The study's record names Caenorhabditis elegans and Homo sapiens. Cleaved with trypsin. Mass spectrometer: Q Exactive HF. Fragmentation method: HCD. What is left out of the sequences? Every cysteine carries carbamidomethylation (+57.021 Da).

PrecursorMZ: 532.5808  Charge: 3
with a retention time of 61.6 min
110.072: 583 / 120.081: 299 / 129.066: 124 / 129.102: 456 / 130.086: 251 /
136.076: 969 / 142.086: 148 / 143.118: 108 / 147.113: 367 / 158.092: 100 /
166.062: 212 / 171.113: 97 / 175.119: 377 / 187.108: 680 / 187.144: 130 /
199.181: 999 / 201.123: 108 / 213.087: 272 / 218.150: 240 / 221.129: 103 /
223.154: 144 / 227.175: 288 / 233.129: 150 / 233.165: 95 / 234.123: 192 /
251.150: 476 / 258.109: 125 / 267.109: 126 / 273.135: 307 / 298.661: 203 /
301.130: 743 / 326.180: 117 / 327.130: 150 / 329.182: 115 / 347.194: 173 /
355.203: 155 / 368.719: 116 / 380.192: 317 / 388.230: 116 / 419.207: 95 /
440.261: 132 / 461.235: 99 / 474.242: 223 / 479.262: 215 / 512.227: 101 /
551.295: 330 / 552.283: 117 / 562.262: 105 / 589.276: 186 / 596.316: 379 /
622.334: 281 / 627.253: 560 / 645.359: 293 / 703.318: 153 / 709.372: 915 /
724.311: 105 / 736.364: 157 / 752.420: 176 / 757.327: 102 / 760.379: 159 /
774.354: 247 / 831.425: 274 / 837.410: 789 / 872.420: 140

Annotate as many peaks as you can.
ion	m/z
Imm-H	110.072
Imm-Y	136.076
y1-NH3	158.092
y1	175.119
a2	273.135
b2	301.130
int. PND	327.130
y3	388.230
b4	512.227
y4	551.295
y5	622.334
b5	627.253
y6	709.372
b6	724.311
y7	872.420

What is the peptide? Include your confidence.
HYPNDPYSAYNVR 99%

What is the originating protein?
Large ribosomal subunit protein bL35m (mrpl-35, Q21454, Caenorhabditis elegans), residues 111 to 123.

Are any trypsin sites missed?
Zero.

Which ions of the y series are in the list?
y1, y3, y4, y5, y6 and y7.

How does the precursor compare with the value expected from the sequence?
The m/z calculates to 532.5794, so the error is +2.6 ppm.